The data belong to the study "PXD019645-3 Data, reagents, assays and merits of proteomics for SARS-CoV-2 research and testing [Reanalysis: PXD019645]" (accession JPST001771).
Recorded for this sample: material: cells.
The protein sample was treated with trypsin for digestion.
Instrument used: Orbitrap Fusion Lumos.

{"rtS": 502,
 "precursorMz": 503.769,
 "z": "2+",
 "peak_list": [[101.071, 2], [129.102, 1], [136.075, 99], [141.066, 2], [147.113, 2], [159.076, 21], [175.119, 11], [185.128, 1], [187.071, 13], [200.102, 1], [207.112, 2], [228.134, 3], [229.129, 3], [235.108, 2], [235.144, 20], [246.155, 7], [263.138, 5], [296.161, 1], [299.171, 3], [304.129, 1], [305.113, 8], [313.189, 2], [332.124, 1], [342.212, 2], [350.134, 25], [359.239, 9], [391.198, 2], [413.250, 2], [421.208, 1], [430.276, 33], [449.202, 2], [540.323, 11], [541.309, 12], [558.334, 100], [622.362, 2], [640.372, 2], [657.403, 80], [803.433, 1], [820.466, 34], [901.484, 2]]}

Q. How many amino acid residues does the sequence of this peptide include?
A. Number of residues: 9.

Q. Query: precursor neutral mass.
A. Mass (neutral) 1005.523 Da, computed as (m/z − 1.00728) × 2.

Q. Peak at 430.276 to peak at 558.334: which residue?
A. Gap 128.058: glutamine (Q), residue mass 128.059.

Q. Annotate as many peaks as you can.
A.
- 175.119: y1 +R
- 246.155: y2 +A
- 359.239: y3 +L
- 430.276: y4 +A
- 558.334: y5 +Q
- 657.403: y6 +V
- 820.466: y7 +Y
- 187.071: b2 +DA
- 350.134: b3 +Y
- 449.202: b4 +V
- 229.129: y2-NH3
- 342.212: y3-NH3
- 413.250: y4-NH3
- 541.309: y5-NH3
- 640.372: y6-NH3
- 803.433: y7-NH3
- 332.124: b3-H2O
- 159.076: a2
- 421.208: a4
- 185.128: int AL
- 200.102: int QA
- 207.112: int AY-CO
- 228.134: int VQ
- 235.108: int AY
- 235.144: int YV-CO
- 263.138: int YV
- 299.171: int VQA
- 313.189: int QAL
- 391.198: int YVQ
- 101.071: Q immonium
- 136.075: Y immonium

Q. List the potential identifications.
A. DAYVQALAR, probability 99%

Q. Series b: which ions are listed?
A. b2, b3 and b4.

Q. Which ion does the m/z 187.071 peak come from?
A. m/z 187.071 is assigned as b2, that is, the first 2 residues (DA), charge 1+.

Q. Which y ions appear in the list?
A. y1, y2, y3, y4, y5, y6 and y7.

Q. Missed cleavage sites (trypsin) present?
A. No site was missed.